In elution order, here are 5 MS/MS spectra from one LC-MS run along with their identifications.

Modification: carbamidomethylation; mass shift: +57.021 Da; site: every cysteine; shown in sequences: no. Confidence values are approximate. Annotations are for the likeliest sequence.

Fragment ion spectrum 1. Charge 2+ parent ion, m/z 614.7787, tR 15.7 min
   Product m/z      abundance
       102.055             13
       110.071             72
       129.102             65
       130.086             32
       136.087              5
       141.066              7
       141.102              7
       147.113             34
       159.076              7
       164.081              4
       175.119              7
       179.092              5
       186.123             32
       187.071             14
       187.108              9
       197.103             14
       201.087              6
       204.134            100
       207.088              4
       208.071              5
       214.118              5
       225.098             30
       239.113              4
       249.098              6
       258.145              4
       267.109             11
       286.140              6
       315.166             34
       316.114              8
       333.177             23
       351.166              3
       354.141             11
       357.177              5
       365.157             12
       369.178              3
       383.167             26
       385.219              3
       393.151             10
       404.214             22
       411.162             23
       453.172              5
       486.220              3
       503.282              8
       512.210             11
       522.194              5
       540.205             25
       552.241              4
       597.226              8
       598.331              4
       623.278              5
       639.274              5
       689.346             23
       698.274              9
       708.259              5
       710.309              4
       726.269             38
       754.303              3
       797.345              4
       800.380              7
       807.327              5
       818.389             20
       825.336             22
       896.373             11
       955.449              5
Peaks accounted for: imm. E at 102.055; imm. H at 110.071; y1-H2O at 129.102; y1-NH3 at 130.086; y1 at 147.113; a2 at 159.076; y2-H2O at 186.123; b2 at 187.071; y2-NH3 at 187.108; int(SH-CO) at 197.103; int(AE) at 201.087; y2 at 204.134; int(SH-H2O) at 207.088; int(SH) at 225.098; int(HE-CO) at 239.113; int(HE-H2O) at 249.098; int(HE) at 267.109; int(GEV) at 286.140; y3-H2O at 315.166; int(EGE) at 316.114; y3 at 333.177; int(SHE) at 354.141; int(GEVA) at 357.177; a4 at 383.167; b4-H2O at 393.151; y4 at 404.214; b4 at 411.162; int(HEGE) at 453.172; y5 at 503.282; a5 at 512.210; b5-H2O at 522.194; b5 at 540.205; b6 at 597.226; y7 at 689.346; a7 at 698.274; b7-H2O at 708.259; b7 at 726.269; a8 at 797.345; y8-H2O at 800.380; b8-H2O at 807.327; y8 at 818.389; b8 at 825.336; b9 at 896.373; y9 at 955.449
Best candidate: ADSHEGEVAEGK
How sure: near certain, 99%
Not ruled out: n/a
Share of listed intensity explained: 90%
Taxon: Homo sapiens

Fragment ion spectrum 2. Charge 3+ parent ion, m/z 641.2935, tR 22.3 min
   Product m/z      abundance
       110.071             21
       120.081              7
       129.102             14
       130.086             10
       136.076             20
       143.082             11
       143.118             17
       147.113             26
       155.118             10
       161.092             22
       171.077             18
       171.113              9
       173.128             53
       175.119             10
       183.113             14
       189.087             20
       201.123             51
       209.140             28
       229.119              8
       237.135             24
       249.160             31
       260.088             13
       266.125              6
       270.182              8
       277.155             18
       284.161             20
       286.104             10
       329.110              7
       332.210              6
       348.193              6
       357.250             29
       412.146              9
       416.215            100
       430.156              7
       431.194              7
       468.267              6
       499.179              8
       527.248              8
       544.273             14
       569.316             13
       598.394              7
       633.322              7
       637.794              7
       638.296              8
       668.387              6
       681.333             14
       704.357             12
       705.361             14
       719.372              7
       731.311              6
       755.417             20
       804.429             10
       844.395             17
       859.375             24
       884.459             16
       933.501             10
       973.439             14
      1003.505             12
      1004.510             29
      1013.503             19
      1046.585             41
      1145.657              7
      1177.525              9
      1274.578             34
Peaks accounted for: imm. H at 110.071; imm. F at 120.081; y1-H2O at 129.102; y1-NH3 at 130.086; imm. Y at 136.076; y1 at 147.113; int(ST-CO) at 161.092; int(ST-H2O) at 171.077; a2 at 173.128; b2-H2O at 183.113; int(ST) at 189.087; b2 at 201.123; int(SN[Deamidated]G) at 260.088; int(HQ) at 266.125; b3-H2O at 284.161; y4 at 416.215; int(PGFE) at 431.194; y5-NH3 at 527.248; y5 at 544.273; y11++ at 637.794; y11++ iso1 at 638.296; y6 at 681.333; int(PGFEYH) at 731.311; y7 at 844.395; y8 at 973.439; y10 at 1177.525; y11 at 1274.578
Best candidate: ISTSN[Deamidated]GSPGFEYHQPGDK
How sure: very likely, 90%
Not ruled out: ISTSNGSPGFEYHQPGDK via the M+1 peak [long shot, 10%]
Share of listed intensity explained: 52%
Taxon: Homo sapiens

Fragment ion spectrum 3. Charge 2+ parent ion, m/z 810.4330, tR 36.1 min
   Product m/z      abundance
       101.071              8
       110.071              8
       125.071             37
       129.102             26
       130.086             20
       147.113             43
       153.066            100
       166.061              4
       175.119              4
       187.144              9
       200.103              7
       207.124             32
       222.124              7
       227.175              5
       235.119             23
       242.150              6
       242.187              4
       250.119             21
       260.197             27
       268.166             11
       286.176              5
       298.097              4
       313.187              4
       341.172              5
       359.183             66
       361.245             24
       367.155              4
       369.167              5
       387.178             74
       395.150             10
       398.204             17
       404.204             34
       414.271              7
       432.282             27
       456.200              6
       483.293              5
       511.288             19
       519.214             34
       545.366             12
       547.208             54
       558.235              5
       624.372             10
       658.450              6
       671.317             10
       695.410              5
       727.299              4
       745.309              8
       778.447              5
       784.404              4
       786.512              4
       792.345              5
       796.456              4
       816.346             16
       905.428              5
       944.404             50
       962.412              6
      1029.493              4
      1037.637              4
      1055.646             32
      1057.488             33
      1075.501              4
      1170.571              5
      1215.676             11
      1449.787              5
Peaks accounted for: imm. Q at 101.071; imm. H at 110.071; y1-H2O at 129.102; y1-NH3 at 130.086; y1 at 147.113; b2-H2O at 153.066; int(AQ) at 200.103; int(PH-CO) at 207.124; int(LI) at 227.175; int(PH) at 235.119; int(QL) at 242.150; y2-H2O at 242.187; b3-H2O at 250.119; y2 at 260.197; int(IAT-H2O) at 268.166; int(IAT) at 286.176; int(HC) at 298.097; int(AQL) at 313.187; y3 at 361.245; b4-H2O at 387.178; int(PHC) at 395.150; int(PTAQ) at 398.204; y4-H2O at 414.271; y4 at 432.282; int(PTAQL) at 511.288; y5 at 545.366; b5-H2O at 547.208; int(PTAQLI) at 624.372; y6 at 658.450; b7-H2O at 745.309; y7 at 786.512; b8-H2O at 816.346; b9-H2O at 944.404; b9 at 962.412; y10-H2O at 1037.637; y10 at 1055.646; b10-H2O at 1057.488; b10 at 1075.501; b11-H2O at 1170.571; y11 at 1215.676; y13 at 1449.787
Best candidate: [Acetyl]-AGPHCPTAQLIATLK
How sure: near certain, 99%
Not ruled out: n/a
Share of listed intensity explained: 75%

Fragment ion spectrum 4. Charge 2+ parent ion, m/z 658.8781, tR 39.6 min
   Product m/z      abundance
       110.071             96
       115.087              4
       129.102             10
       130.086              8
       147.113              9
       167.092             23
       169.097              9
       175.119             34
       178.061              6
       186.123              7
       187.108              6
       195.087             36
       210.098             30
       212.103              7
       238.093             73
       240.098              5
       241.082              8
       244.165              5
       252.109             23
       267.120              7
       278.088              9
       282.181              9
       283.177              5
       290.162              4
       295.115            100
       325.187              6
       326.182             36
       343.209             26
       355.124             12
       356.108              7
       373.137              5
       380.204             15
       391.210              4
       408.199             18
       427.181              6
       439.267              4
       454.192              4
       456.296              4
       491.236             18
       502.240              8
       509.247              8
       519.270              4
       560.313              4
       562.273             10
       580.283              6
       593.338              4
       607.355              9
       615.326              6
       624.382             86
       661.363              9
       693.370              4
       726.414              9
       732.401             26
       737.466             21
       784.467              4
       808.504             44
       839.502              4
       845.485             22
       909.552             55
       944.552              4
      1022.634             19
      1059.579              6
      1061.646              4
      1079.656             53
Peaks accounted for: imm. H at 110.071; int(HG-CO) at 167.092; int(PA) at 169.097; y1 at 175.119; int(HG) at 195.087; a2 at 210.098; b2 at 238.093; a3 at 267.120; int(ALP) at 282.181; b3 at 295.115; y3-NH3 at 326.182; y3 at 343.209; a4 at 380.204; b4 at 408.199; y4-NH3 at 439.267; y4 at 456.296; b5-H2O at 491.236; b5 at 509.247; b6-H2O at 562.273; b6 at 580.283; y6-NH3 at 607.355; y6 at 624.382; b7 at 693.370; y7 at 737.466; y8 at 808.504; y9 at 909.552; y10 at 1022.634; y11-H2O at 1061.646; y11 at 1079.656
Best candidate: [Carbamyl]-GHGLTALPALPAR
How sure: near certain, 99%
Not ruled out: n/a
Share of listed intensity explained: 76%
Taxon: Homo sapiens

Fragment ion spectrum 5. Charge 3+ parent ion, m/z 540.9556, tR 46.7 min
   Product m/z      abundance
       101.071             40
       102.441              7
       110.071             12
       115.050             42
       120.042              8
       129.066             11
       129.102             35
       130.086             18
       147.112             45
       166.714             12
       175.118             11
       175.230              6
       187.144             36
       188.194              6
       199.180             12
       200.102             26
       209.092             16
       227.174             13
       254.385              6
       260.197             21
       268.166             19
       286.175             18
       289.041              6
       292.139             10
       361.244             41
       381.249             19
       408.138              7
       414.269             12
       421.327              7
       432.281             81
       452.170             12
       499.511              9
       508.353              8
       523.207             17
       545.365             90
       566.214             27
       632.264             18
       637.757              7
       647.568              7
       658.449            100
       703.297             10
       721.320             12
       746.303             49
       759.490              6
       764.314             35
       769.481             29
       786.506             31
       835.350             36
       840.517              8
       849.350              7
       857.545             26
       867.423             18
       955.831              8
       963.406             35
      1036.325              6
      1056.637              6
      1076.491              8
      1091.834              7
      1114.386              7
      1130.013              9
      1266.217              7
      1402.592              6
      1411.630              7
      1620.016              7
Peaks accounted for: imm. Q at 101.071; imm. H at 110.071; b1 at 115.050; y1-H2O at 129.102; y1-NH3 at 130.086; y1 at 147.112; int(LI-CO) at 199.180; int(AQ) at 200.102; int(LI) at 227.174; y2 at 260.197; int(IAT-H2O) at 268.166; int(IAT) at 286.175; int(GPH) at 292.139; y3 at 361.244; y4-H2O at 414.269; y4 at 432.281; int(GPHC) at 452.170; y5 at 545.365; b5 at 566.214; y6 at 658.449; b7-H2O at 746.303; b7 at 764.314; y7-NH3 at 769.481; y7 at 786.506; b8 at 835.350; y8-NH3 at 840.517; y8 at 857.545; b9 at 963.406; b10 at 1076.491
Best candidate: [Carbamyl]-AGPHCPTAQLIATLK
How sure: near certain, 99%
Not ruled out: n/a
Share of listed intensity explained: 73%

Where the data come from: Organism(s): Homo sapiens. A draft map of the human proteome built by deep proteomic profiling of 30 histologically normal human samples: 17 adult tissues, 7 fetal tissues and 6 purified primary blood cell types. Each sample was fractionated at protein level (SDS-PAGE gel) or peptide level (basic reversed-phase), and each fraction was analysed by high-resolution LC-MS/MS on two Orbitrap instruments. Conditions of this sample: clinical group: histologically normal; time: adult; material: platelets; extract: basic reversed-phase peptide fractionation; method: basic reversed-phase fractionation, LTQ Orbitrap Velos; fraction: 19. The proteins underwent trypsin digestion. Fragmentation type: HCD.